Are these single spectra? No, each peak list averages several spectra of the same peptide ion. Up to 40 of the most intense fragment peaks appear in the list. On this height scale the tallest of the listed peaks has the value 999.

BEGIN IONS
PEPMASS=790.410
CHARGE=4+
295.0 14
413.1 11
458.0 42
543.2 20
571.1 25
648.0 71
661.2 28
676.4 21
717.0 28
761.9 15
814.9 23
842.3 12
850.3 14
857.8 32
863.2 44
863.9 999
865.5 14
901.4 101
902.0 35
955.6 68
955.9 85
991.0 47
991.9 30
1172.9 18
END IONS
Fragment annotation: {"295.0": "b2", "458.0": "b3", "543.2": "a4", "571.1": "b4", "863.9": "y23³⁺", "901.4": "y24³⁺", "955.9": "b16²⁺", "991.0": "y18²⁺"}
Putative IDs: {"FFYLPM(+15.99)SYLPTFLSDAVIHWGSVKPAR": "90%"}
Cleavages seen: 5 of 26

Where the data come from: Sample: Rattus norvegicus. Fragmentation mode: CID. The fragment scans are low resolution (about ±0.5 m/z).